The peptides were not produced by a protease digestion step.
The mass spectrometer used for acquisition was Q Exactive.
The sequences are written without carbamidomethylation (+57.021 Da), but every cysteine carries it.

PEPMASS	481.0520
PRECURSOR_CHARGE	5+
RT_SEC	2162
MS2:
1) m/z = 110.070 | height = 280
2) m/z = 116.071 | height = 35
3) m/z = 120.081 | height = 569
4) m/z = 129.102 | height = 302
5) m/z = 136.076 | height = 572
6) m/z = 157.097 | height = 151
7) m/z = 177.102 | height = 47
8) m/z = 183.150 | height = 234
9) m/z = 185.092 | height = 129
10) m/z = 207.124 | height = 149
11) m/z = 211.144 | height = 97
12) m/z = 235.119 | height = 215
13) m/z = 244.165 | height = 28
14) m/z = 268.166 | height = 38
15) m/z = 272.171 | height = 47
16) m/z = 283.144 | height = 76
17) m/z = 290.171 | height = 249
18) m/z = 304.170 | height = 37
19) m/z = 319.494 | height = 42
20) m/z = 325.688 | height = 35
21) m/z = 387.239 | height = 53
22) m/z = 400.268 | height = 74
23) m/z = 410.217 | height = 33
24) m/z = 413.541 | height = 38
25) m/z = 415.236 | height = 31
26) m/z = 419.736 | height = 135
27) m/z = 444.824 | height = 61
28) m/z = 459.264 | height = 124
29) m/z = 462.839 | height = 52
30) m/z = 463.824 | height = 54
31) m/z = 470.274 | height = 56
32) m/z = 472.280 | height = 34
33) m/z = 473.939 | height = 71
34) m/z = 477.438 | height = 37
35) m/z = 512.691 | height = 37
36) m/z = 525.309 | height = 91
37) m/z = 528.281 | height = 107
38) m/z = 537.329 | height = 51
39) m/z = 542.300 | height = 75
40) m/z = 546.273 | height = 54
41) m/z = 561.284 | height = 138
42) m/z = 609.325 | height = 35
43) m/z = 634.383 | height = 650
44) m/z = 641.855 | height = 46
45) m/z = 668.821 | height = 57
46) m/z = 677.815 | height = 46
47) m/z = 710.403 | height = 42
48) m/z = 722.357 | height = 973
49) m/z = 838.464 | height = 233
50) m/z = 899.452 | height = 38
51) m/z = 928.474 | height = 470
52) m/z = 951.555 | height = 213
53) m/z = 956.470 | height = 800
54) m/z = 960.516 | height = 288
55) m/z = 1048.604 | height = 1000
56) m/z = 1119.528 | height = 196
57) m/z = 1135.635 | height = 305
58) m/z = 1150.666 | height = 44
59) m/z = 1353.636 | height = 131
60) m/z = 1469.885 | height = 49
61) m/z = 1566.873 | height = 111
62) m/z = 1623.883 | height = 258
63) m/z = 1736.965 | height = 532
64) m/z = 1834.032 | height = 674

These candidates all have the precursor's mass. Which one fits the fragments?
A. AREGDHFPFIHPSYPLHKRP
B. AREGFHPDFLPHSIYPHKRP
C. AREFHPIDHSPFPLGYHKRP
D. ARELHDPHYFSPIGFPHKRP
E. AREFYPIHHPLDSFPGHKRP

Answer: D, ARELHDPHYFSPIGFPHKRP. Tally of matched b and y ions: 4 for A, 6 for B, 4 for C, 20 for D and 6 for E.

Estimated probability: 99%
What each peak is:
- imm H, 110.070
- y1, 116.071
- imm F, 120.081
- imm Y, 136.076
- internal SP-28, 157.097
- internal PI-28, 183.150
- internal SP, 185.092
- internal PH-28, 207.124
- internal PI, 211.144
- internal PH, 235.119
- internal PIG, 268.166
- y2, 272.171
- b5^2, 304.170
- b8^3, 319.494
- y3, 400.268
- b7^2, 410.217
- internal PIGF, 415.236
- y7^2, 419.736
- b4, 470.274
- y13^3, 528.281
- y4, 537.329
- y5, 634.383
- y11^2, 641.855
- b6, 722.357
- y7, 838.464
- a8, 928.474
- y8, 951.555
- b8, 956.470
- y9, 1048.604
- b9, 1119.528
- y10, 1135.635
- b11, 1353.636